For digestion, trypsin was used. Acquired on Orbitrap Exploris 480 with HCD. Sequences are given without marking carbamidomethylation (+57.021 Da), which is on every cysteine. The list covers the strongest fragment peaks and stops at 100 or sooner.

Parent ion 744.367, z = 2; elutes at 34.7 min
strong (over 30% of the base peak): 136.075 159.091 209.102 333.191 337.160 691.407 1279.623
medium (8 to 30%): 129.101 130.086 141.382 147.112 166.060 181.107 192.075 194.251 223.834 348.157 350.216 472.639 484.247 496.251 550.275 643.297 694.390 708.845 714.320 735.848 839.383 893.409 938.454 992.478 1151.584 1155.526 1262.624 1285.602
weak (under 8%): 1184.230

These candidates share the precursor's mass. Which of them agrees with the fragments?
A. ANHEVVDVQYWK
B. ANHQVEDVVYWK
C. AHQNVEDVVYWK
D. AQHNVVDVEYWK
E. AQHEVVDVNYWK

C, i.e. AHQNVEDVVYWK.

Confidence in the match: high
What each peak is:
129.101	y1-H2O
130.086	y1-NH3
136.075	imm(Y)
147.112	y1
159.091	imm(W)
181.107	a2
209.102	b2
333.191	y2
337.160	b3
496.251	y3
550.275	b5
694.390	y5
708.845	y11²⁺
735.848	precursor-NH3²⁺
893.409	b8
938.454	y7
992.478	b9
1151.584	y9
1155.526	b10
1279.623	y10